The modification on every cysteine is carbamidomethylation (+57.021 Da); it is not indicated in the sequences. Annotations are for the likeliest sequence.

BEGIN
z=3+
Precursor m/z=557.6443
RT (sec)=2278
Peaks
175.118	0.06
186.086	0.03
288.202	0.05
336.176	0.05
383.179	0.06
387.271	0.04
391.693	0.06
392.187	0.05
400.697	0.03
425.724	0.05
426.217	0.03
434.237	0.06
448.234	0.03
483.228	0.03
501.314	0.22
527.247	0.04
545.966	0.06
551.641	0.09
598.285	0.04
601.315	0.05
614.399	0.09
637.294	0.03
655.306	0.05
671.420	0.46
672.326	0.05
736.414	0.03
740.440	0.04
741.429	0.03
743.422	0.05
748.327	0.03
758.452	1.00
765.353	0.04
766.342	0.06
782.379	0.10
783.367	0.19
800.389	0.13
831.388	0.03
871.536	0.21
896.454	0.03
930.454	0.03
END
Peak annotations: 758.452 [y_7], 671.420 [y_6], 501.314 [y_4], 871.536 [y_8], 783.367 [b_8-NH3], 800.389 [b_8], 782.379 [b_8-H2O], 551.641 [p-H2O³⁺], 614.399 [y_5], 391.693 [b_8-H2O²⁺], 175.118 [y_1], 672.326 [b_7], 288.202 [y_2], 655.306 [b_7-NH3], 392.187 [b_8-NH3²⁺], 598.285 [b_6-NH3], 387.271 [y_3], 527.247 [b_5-NH3], 740.440 [y_7-H2O], 736.414 [y_14²⁺], 741.429 [y_7-NH3], 896.454 [b_9-NH3], 186.086 [int GQ], 448.234 [b_9-H2O²⁺], 400.697 [b_8²⁺]
Rank 1: QATKDAGQISGLNVLR (secure)
Precursor mass error: -0.0 ppm
Matched intensity: 83%
Backbone bonds with an ion: 10 of 15
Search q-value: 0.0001
Order taken from the database: Q1-A2, T3-G7

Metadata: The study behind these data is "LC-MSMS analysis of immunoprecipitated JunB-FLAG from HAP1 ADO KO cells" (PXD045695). Source species: Homo sapiens. Conditions of this sample: strain: HAP1; material: cells; genotype: ADO knockout, transfected with JUNB-FLAG plasmid; health: chronic myelogenous leukemia derived cell line; treatment: non-targeting control siRNA; dose: 25 nM siRNA; medium: IMDM; extract: JUNB-FLAG immunoprecipitation (Flag-Trap), Arg-C digest. Setup: Orbitrap Eclipse, HCD.